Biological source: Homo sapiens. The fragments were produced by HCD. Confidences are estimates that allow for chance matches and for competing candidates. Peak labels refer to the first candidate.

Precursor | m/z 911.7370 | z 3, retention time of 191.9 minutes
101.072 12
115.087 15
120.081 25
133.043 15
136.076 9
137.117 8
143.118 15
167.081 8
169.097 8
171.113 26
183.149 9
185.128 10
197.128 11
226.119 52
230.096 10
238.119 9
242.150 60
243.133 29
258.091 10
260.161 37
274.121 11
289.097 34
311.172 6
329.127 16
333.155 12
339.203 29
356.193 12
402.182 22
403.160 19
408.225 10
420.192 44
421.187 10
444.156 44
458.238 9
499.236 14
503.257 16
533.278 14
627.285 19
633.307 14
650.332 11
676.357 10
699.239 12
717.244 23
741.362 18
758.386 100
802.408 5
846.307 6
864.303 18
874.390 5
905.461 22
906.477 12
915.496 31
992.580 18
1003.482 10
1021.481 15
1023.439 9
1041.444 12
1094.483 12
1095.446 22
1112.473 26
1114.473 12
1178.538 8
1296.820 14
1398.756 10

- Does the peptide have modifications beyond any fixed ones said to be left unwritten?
  Yes. Modification entry: carbamidomethylation on C10, carbamidomethylation on C13 and carbamidomethylation on C23.

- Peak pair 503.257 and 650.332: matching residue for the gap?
  The two peaks differ by 147.075; this matches phenylalanine (F), residue mass 147.068.

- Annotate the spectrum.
  Imm-Q at 101.072; Imm-F at 120.081; Imm-C(cam) at 133.043; a2 at 143.118; internal AP at 169.097; b2 at 171.113; internal PQ at 226.119; internal PC(+57.02)-CO at 230.096; b3 at 242.150; y2-NH3 at 243.133; internal PC(+57.02) at 258.091; y2 at 260.161; internal LC(+57.02) at 274.121; internal C(+57.02)Q at 289.097; internal C(+57.02)AP at 329.127; internal ANF at 333.155; internal PQL at 339.203; b4 at 356.193; y3-H2O at 402.182; y3-NH3 at 403.160; y3 at 420.192; internal PC(+57.02)AD at 444.156; internal PQLC(+57.02) at 499.236; b5 at 503.257; y4 at 533.278; b6-NH3 at 633.307; b6 at 650.332; y6-NH3 at 741.362; y6 at 758.386; y7 at 905.461; b10-H2O at 1023.439; b10 at 1041.444; b11-H2O at 1094.483; b11-NH3 at 1095.446; b11 at 1112.473; y10 at 1178.538

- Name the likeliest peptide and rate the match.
  AVANFFSGSC(+57.02)APC(+57.02)ADGTDFPQLC(+57.02)QL
Chance of being right: 0.99